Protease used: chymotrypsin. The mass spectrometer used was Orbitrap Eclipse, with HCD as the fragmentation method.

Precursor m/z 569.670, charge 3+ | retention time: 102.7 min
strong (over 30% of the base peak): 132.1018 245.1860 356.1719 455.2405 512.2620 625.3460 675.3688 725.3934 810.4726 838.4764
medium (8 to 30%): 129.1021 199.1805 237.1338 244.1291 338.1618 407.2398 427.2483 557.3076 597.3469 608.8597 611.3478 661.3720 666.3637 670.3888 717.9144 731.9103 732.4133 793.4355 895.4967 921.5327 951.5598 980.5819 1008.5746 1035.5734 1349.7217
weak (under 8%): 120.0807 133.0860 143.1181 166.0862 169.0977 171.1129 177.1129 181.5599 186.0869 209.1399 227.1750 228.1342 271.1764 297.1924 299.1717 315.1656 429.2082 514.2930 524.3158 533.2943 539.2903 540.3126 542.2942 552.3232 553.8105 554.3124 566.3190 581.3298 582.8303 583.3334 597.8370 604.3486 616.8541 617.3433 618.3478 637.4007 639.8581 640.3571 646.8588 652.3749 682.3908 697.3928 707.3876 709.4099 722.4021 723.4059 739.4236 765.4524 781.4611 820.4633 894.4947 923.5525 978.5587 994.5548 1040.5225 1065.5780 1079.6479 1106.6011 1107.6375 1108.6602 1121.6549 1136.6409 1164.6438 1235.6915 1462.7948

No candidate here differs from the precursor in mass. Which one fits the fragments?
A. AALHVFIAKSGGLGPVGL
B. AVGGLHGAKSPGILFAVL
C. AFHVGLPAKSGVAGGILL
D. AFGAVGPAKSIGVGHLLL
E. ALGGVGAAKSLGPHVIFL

Answer: C
b and y ions matched: 2 for A, 3 for B, 19 for C, 6 for D and 4 for E.

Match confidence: 99%
Marked peaks:
imm(F): 120.0807
y1: 132.1018
internal GL-CO: 143.1181
internal PA: 169.0977
internal GL: 171.1129
internal AGG: 186.0869
internal HV-CO: 209.1399
y2-H2O: 227.1750
internal GVA: 228.1342
internal HV: 237.1338
internal SGV: 244.1291
y2: 245.1860
internal PAK: 297.1924
internal AGGI: 299.1717
internal SGVA: 315.1656
b3-H2O: 338.1618
b3: 356.1719
internal HVGL: 407.2398
a4: 427.2483
b4: 455.2405
b5: 512.2620
b11++: 533.2943
internal PAKSGV: 540.3126
b12++: 582.8303
b12++ isotope: 583.3334
a6: 597.3469
b13++: 618.3478
b6: 625.3460
b14++: 646.8588
b15-H2O++: 666.3637
b15++: 675.3688
b7: 722.4021
b16-NH3++: 723.4059
b16++: 731.9103
b16++ isotope: 732.4133
b8: 793.4355
b9: 921.5327
b11: 1065.5780
b12: 1164.6438
b13: 1235.6915
b15: 1349.7217